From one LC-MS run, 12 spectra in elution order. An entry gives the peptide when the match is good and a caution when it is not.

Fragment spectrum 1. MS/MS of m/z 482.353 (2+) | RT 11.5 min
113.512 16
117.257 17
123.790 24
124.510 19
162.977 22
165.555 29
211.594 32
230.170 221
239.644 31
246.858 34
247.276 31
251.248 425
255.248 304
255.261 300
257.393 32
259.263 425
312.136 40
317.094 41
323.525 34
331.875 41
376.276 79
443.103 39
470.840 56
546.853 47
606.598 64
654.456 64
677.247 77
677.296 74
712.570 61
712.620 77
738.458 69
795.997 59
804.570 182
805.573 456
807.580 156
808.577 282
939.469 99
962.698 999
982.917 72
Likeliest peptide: unassigned

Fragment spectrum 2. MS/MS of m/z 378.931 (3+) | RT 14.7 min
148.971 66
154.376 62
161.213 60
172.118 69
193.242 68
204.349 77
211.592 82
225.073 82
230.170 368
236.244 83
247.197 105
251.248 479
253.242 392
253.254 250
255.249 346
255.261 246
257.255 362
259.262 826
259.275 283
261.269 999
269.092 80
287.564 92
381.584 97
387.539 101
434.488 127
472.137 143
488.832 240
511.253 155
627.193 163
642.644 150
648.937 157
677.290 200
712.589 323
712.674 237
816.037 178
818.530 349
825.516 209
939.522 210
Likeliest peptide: unassigned

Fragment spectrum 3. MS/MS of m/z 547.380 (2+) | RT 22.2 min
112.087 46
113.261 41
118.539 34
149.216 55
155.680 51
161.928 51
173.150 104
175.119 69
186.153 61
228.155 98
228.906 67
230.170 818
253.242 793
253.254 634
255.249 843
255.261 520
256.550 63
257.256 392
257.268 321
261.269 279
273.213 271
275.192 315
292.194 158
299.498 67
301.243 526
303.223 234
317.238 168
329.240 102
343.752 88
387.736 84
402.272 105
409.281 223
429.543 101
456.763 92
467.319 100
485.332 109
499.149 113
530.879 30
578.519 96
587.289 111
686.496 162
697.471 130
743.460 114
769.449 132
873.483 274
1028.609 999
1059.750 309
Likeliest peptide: no confident match

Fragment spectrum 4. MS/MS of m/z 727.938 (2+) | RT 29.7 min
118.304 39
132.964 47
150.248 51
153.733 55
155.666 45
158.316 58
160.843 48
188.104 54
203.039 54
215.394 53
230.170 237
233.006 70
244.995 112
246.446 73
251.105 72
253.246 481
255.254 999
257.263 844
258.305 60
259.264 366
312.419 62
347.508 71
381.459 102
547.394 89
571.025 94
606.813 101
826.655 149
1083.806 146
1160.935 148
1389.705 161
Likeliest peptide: no peptide assigned

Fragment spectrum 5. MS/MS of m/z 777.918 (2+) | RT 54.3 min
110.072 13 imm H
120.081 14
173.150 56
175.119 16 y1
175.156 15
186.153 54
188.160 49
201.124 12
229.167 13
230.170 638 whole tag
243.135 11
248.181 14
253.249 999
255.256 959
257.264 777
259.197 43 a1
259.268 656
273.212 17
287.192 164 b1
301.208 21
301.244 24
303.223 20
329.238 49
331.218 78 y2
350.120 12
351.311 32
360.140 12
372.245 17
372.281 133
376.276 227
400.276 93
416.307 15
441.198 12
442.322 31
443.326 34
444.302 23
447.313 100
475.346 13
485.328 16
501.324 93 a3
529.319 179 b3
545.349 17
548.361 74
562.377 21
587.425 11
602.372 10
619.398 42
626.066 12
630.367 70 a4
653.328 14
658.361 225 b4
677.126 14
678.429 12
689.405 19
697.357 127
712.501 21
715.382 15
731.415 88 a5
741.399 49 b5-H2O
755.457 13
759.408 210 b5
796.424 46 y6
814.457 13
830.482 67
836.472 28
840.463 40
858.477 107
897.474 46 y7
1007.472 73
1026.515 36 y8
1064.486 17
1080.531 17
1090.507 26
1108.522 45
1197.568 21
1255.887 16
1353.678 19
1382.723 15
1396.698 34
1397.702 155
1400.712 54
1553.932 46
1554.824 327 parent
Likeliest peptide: [TMT6plex]-GEIETNDVHRR, probability 45%

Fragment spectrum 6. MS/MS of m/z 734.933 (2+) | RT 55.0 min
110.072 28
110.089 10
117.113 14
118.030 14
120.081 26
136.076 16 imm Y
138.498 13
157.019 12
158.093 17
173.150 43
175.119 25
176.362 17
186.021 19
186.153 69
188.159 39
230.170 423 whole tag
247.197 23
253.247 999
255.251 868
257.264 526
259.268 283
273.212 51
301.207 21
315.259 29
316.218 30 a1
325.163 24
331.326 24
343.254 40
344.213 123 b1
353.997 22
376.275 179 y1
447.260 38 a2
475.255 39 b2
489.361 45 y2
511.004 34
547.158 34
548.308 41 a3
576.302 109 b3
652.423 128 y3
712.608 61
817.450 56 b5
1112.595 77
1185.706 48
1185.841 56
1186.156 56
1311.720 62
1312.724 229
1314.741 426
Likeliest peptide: [TMT6plex]-NMTLQYLK[TMT6plex], probability 80%

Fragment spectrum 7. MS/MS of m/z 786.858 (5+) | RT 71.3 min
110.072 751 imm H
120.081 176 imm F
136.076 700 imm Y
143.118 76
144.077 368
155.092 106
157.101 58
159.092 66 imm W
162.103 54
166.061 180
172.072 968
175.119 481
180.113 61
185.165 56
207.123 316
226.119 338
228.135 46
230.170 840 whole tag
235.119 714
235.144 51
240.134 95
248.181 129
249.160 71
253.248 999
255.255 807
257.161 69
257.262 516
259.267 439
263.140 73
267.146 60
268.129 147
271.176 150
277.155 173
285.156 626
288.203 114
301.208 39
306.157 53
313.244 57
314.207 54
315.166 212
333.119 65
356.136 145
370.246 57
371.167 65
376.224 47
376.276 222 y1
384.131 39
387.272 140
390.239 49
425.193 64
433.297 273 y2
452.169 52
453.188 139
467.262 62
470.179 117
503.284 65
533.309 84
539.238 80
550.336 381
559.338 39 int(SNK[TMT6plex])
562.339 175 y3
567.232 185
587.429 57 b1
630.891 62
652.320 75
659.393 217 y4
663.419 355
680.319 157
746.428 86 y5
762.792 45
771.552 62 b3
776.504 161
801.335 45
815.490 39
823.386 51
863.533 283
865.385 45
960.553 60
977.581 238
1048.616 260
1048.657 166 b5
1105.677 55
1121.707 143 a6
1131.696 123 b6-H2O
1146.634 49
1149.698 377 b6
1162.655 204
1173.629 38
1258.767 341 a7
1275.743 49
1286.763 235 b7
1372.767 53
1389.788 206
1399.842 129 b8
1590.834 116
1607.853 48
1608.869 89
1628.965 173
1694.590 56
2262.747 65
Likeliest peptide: [TMT6plex]-K[TMT6plex]IAYNTHLIDVSNK[TMT6plex]PQWFLEVSPEGK[TMT6plex], probability 90%

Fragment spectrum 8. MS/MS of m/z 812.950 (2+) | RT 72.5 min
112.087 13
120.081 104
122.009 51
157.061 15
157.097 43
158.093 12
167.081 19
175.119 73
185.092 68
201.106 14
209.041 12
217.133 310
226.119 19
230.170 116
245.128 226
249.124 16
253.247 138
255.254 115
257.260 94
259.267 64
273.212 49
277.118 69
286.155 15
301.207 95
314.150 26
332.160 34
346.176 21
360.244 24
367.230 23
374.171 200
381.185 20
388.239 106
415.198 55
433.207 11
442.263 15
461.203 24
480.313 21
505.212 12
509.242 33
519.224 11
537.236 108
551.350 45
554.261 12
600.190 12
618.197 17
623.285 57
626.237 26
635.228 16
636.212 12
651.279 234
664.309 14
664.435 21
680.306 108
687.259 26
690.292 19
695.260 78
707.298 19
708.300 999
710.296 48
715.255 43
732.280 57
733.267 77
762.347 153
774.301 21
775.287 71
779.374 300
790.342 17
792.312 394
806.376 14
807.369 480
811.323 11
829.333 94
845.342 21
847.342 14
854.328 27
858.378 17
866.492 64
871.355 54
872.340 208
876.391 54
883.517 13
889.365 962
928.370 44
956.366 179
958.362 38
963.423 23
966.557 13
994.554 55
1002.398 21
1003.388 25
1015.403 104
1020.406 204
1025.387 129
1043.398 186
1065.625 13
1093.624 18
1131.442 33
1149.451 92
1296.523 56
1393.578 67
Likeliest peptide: no peptide assigned

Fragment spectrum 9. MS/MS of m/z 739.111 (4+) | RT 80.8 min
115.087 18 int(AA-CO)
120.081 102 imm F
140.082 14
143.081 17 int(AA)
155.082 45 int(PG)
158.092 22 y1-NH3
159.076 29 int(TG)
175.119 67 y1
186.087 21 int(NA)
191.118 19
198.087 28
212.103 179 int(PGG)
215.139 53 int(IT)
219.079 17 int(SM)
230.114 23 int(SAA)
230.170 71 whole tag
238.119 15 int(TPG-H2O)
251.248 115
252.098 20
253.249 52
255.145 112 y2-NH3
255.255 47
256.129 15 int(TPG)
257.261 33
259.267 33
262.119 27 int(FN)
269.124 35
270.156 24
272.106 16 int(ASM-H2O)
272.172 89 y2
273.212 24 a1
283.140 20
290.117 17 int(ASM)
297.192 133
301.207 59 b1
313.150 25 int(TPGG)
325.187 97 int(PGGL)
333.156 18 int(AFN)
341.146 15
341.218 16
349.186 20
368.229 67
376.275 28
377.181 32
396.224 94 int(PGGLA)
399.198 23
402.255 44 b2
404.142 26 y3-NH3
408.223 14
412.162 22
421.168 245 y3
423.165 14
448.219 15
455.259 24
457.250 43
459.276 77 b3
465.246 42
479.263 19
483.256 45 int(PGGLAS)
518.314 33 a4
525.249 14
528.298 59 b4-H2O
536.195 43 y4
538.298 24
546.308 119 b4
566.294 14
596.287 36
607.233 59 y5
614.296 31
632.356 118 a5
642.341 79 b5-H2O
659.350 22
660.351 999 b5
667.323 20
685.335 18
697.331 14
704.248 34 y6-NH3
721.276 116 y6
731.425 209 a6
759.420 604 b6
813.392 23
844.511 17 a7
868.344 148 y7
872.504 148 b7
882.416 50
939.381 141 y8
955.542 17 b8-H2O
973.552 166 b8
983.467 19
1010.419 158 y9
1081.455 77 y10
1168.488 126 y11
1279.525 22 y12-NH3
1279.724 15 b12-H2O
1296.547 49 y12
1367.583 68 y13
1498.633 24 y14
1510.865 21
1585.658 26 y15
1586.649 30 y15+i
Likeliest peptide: [+229.1629]-ATGSNVITPGGLASMAQSAAAFNADC[+45.9877]PR, probability 90%

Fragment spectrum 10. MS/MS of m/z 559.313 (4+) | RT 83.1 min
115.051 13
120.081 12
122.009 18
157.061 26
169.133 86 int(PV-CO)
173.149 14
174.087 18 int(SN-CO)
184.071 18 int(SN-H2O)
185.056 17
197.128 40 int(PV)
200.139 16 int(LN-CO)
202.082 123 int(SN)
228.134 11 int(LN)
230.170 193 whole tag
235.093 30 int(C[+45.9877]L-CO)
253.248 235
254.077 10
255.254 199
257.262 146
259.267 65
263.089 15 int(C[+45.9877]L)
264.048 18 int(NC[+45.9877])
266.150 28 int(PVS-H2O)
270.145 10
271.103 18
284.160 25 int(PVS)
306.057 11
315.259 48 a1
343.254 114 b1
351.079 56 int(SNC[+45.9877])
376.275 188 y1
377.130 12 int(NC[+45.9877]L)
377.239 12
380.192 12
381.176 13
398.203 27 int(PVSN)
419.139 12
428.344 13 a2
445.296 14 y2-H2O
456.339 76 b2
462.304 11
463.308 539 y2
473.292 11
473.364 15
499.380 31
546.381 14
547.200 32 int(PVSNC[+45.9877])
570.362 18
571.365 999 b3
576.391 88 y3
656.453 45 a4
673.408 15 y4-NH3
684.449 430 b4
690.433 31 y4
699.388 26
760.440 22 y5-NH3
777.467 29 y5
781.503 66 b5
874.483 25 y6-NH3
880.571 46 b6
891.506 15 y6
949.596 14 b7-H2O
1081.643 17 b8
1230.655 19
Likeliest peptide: [+229.1629]-LIDIPVSNC[+45.9877]LNSNISK[+229.1629], probability 90%

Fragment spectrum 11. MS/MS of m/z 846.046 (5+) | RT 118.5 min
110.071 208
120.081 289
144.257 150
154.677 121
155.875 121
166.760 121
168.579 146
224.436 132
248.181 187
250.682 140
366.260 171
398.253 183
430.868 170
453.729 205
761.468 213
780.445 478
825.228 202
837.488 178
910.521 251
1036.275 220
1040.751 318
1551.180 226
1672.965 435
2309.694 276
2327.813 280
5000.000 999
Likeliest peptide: no peptide assigned

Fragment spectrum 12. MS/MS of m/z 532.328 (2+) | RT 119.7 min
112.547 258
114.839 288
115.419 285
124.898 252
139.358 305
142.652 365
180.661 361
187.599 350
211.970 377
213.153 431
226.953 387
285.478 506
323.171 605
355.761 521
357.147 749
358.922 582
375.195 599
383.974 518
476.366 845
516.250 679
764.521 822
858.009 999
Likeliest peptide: not identified

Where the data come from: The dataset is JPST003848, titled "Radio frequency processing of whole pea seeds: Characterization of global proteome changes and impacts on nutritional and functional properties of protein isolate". The origin of the sample is Lathyrus oleraceus subsp. oleraceus. Experimental condition: material: seed protein isolate. The proteins were cleaved with trypsin. Measured on Q Exactive.